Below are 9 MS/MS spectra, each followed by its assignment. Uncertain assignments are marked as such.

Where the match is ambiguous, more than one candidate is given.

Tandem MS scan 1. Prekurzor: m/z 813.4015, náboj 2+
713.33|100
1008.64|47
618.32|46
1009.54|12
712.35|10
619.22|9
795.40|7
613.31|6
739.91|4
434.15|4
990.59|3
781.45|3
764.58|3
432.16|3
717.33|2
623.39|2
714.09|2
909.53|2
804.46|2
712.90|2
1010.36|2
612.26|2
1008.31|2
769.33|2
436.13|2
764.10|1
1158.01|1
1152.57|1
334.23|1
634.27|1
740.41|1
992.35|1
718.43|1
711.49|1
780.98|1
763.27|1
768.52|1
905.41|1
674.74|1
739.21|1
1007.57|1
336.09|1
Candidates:
1. [TMTpro]-SEISSTVPQGGME | fairly confident
Assignments: 618.32 = y(6)+; 717.33 = y(7)+; 909.53 = b(6)+; 1008.64 = b(7)+; 990.59 = b(7)-H2O+; 619.22 = y(6)+ 13C; 718.43 = y(7)+ 13C; 1009.54 = b(7)+ 13C

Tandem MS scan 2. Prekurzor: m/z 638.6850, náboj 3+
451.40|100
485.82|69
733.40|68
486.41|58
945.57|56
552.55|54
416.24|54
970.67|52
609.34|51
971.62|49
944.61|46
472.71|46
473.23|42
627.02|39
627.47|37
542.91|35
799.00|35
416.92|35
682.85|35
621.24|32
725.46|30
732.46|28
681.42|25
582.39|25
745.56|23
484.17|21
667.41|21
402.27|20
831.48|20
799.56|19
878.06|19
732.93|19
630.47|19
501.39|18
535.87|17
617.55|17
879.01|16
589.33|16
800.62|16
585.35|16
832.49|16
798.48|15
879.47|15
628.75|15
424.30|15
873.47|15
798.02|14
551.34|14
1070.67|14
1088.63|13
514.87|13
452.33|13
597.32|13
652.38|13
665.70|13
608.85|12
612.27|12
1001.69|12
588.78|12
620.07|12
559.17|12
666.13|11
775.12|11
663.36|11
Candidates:
1. [TMTpro]-EYPHLPQYMK[TMTpro] | confident
Assignments: 451.40 = y(1)+; 582.39 = y(2)+; 745.56 = y(3)+; 873.47 = y(4)+; 970.67 = y(5)+; 485.82 = y(5)++; 597.32 = b(2)+; 831.48 = b(4)+; 416.24 = b(4)++; 944.61 = b(5)+; 472.71 = b(5)++; 585.35 = b(7)++; 452.33 = y(1)+ 13C

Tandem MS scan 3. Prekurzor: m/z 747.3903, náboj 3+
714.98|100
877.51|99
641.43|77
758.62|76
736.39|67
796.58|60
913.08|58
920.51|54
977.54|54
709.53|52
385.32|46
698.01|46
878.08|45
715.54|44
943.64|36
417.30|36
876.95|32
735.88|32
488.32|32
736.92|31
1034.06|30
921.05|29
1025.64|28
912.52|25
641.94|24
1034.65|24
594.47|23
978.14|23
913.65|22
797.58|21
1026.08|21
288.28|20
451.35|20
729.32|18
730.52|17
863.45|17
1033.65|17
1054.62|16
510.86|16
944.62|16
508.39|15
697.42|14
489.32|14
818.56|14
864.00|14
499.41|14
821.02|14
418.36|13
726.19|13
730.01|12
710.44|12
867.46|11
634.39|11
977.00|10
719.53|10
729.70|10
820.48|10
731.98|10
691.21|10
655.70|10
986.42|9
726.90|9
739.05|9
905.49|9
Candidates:
1. [TMTpro]-LTDLASQM[Oxidation]AEMQLAELR | leaning
2. [TMTpro]-LTDLASQMAEM[Oxidation]QLAELR | doubtful
These differ only in where the modification sits.
Assignments, taking the likeliest candidate: 288.28 = y(2)+; 417.30 = y(3)+; 488.32 = y(4)+; 729.32 = y(6)+; 634.39 = b(3)+; 818.56 = b(5)+; 905.49 = b(6)+; 691.21 = b(10)++; 820.48 = b(12)++; 876.95 = b(13)++; 977.00 = b(15)++; 1033.65 = b(7)+ or b(16)++; 489.32 = y(4)+ 13C

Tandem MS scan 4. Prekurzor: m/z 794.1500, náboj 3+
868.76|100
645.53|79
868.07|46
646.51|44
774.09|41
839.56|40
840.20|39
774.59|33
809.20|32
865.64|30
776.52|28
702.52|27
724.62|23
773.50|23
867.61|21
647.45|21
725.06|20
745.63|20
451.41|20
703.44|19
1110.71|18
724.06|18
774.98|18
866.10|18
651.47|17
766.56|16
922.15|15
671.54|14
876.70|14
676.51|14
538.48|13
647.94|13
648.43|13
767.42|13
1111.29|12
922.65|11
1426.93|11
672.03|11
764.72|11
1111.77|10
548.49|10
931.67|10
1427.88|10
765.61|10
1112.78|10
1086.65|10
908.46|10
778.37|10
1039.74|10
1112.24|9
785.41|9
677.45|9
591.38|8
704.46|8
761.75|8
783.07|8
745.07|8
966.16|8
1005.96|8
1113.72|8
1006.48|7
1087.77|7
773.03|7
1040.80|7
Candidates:
1. [TMTpro]-K[TMTpro]TIQFDFQILSK[TMTpro] | fairly confident
Assignments: 451.41 = y(1)+; 538.48 = y(2)+; 764.72 = y(4)+; 1039.74 = y(6)+; 671.54 = b(6)++; 745.07 = b(7)++; 809.20 = b(8)++; 865.64 = b(9)++; 922.15 = b(10)++; 651.47 = y(3)+ or y(8)++; 1040.80 = y(6)+ 13C

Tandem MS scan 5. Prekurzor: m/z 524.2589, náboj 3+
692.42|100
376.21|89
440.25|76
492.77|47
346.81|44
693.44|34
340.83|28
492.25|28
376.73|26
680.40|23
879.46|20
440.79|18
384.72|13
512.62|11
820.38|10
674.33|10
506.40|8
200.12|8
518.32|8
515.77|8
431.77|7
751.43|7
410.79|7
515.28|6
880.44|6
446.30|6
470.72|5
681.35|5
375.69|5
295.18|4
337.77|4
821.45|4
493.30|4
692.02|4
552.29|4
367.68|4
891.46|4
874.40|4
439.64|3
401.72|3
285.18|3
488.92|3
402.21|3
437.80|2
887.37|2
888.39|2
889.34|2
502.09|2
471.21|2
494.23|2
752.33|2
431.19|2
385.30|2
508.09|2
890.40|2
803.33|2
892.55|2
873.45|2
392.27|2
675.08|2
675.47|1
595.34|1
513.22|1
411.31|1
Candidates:
1. [TMTpro]-SC[Carbamidomethyl]QAQPTTM[Oxidation]AR | confident
Assignments: 595.34 = y(5)+; 692.42 = y(6)+; 346.81 = y(6)++; 820.38 = y(7)+; 410.79 = y(7)++; 891.46 = y(8)+; 446.30 = y(8)++; 392.27 = b(1)+; 552.29 = b(2)+; 680.40 = b(3)+; 340.83 = b(3)++; 751.43 = b(4)+; 879.46 = b(5)+; 440.25 = b(5)++; 488.92 = b(6)++; 674.33 = y(6)-H2O+; 376.21 = y(3)-NH3+ or b(4)++; 681.35 = b(3)+ 13C; 693.44 = y(6)+ 13C; 752.33 = b(4)+ 13C; 821.45 = y(7)+ 13C; 880.44 = b(5)+ 13C; 892.55 = y(8)+ 13C

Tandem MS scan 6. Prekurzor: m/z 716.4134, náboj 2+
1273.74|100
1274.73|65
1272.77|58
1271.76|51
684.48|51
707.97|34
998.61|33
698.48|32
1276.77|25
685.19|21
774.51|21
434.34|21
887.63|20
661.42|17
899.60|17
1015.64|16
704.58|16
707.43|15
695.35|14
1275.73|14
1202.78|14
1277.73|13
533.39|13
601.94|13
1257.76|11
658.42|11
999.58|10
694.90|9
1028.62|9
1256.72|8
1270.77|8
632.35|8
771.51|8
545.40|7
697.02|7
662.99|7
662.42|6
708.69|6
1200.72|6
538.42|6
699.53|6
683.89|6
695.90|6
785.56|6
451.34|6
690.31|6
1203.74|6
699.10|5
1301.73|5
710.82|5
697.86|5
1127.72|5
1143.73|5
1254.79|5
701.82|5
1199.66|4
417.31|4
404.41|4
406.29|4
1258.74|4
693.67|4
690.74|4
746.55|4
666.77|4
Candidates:
1. [TMTpro]-EVQILQQNR | confident
Assignments: 417.31 = y(3)+; 545.40 = y(4)+; 658.42 = y(5)+; 771.51 = y(6)+; 899.60 = y(7)+; 998.61 = y(8)+; 434.34 = b(1)+; 533.39 = b(2)+; 661.42 = b(3)+; 774.51 = b(4)+; 887.63 = b(5)+; 1015.64 = b(6)+; 1143.73 = b(7)+; 1257.76 = b(8)+; 406.29 = a(1)+; 746.55 = a(4)+; 707.43 = precursor-H2O++; 662.42 = b(3)+ 13C; 999.58 = y(8)+ 13C; 1258.74 = b(8)+ 13C

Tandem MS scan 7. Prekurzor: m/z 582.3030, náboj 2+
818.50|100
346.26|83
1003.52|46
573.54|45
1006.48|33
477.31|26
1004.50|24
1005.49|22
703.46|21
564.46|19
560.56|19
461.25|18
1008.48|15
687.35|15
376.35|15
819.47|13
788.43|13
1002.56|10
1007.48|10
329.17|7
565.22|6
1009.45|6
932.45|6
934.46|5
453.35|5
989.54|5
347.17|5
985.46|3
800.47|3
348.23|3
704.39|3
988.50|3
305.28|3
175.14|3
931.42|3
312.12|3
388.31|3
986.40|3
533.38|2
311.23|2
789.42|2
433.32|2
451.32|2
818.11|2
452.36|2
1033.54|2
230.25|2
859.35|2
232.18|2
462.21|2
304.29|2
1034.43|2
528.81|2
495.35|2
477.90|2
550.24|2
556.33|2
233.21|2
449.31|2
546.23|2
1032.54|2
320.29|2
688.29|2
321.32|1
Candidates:
1. [TMTpro]-ATPEDNGR | confident
Assignments: 175.14 = y(1)+; 232.18 = y(2)+; 346.26 = y(3)+; 461.25 = y(4)+; 687.35 = y(6)+; 788.43 = y(7)+; 376.35 = b(1)+; 477.31 = b(2)+; 703.46 = b(4)+; 818.50 = b(5)+; 932.45 = b(6)+; 989.54 = b(7)+; 329.17 = y(3)-NH3+; 800.47 = b(5)-H2O+; 573.54 = precursor-H2O++; 462.21 = y(4)+ 13C; 688.29 = y(6)+ 13C; 704.39 = b(4)+ 13C; 789.42 = y(7)+ 13C; 819.47 = b(5)+ 13C

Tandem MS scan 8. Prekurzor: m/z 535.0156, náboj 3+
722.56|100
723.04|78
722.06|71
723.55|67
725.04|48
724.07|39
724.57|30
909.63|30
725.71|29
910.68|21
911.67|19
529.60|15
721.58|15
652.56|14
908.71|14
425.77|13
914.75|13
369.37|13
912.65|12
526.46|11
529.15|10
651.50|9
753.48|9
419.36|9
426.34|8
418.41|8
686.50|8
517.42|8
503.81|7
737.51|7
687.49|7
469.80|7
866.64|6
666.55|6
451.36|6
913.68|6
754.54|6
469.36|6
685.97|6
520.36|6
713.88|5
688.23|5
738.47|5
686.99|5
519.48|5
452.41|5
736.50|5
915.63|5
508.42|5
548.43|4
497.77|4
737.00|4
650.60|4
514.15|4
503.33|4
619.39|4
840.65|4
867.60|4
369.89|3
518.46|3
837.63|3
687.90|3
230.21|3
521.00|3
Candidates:
1. [TMTpro]-K[TMTpro]ISGTGK[TMTpro] | fairly confident
Assignments: 451.36 = y(1)+; 508.42 = y(2)+; 666.55 = y(4)+; 753.48 = y(5)+; 866.64 = y(6)+; 737.51 = b(1)+; 369.37 = b(1)++; 425.77 = b(2)++; 548.43 = b(5)++; 909.63 = a(3)+; 529.15 = precursor-H2O+++; 867.60 = y(6)+ 13C

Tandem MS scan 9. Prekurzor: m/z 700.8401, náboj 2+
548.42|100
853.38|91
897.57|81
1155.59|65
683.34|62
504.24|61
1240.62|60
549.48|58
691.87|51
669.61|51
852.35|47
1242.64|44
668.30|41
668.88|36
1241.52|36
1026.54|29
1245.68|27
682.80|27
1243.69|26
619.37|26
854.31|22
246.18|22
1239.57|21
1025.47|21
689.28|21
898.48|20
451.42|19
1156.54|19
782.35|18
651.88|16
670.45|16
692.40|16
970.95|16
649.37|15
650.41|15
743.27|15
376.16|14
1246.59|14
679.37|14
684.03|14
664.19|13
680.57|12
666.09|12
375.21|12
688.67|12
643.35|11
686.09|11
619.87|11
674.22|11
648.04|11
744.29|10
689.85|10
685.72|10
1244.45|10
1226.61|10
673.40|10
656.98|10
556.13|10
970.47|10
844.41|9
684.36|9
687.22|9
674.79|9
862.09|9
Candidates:
1. [TMTpro]-AGWYDEEAR | confident
Assignments: 246.18 = y(2)+; 375.21 = y(3)+; 504.24 = y(4)+; 782.35 = y(6)+; 1025.47 = y(8)+; 376.16 = b(1)+; 897.57 = b(5)+; 1026.54 = b(6)+; 1155.59 = b(7)+; 1226.61 = b(8)+; 619.37 = b(3)+ or y(5)+; 691.87 = precursor-H2O++; 898.48 = b(5)+ 13C; 1156.54 = b(7)+ 13C

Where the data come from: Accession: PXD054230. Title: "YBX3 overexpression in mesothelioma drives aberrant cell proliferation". Sample: Homo sapiens. The sample: material: cultured cells; extract: OOPS interface (RNA-bound proteins); mixed conditions: mesothelioma patient-derived cell lines 7T, 8T, 13T and healthy primary control cells. The enzyme used for digestion was trypsin. Fragmentation by CID; spectra measured on Orbitrap Fusion Lumos. Fragment tolerance: 0.5 m/z.